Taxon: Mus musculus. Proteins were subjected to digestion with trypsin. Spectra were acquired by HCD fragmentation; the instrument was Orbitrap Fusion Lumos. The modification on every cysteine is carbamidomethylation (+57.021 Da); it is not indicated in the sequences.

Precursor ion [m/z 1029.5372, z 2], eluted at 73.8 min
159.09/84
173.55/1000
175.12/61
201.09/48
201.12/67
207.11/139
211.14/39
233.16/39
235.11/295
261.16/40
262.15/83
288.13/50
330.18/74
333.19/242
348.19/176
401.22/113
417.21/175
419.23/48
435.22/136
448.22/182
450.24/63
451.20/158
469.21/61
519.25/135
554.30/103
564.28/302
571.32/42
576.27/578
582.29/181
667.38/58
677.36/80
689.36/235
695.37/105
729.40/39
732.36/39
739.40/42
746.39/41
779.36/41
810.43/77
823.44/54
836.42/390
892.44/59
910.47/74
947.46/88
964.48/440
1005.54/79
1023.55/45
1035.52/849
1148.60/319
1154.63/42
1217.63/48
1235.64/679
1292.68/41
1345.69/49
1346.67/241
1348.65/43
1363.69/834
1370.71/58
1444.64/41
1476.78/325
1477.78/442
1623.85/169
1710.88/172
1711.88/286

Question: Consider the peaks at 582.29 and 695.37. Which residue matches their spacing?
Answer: The residue matching the gap of 113.08 is leucine or isoleucine (L/I), residue mass 113.08.

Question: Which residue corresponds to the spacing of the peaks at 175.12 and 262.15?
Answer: They sit 87.03 apart, and that matches serine (S) (residue mass 87.03).

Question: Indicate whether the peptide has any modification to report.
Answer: None.

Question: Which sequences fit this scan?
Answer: AYISFIQSLAQFLGADASR, 0.99

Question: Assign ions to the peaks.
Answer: y1 at 175.12, int IS at 201.12, a2 at 207.11, int FI-28 at 233.16, b2 at 235.11, int FI at 261.16, y2 at 262.15, b3-18 at 330.18, y3 at 333.19, b3 at 348.19, b4-18 at 417.21, b4 at 435.22, y4 at 448.22, y5 at 519.25, a5 at 554.30, b5-18 at 564.28, y6 at 576.27, b5 at 582.29, a6 at 667.38, b6-18 at 677.36, y7 at 689.36, b6 at 695.37, b7 at 823.44, y8 at 836.42, b8 at 910.47, y9-17 at 947.46, y9 at 964.48, b9-18 at 1005.54, b9 at 1023.55, y10 at 1035.52, y11 at 1148.60, y12-18 at 1217.63, y12 at 1235.64, y13-18 at 1345.69, y13-17 at 1346.67, y13 at 1363.69, y14 at 1476.78, y14 isotope at 1477.78, y15 at 1623.85, y16 at 1710.88, y16 isotope at 1711.88

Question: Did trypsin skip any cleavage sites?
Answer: No.

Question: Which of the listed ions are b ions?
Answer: b2, b3, b4, b5, b6, b7, b8 and b9.

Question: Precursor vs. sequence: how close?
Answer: m/z (calc) = 1029.5364; error = +0.8 ppm.

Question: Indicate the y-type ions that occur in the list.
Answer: y1, y2, y3, y4, y5, y6, y7, y8, y9, y10, y11, y12, y13, y14, y15 and y16.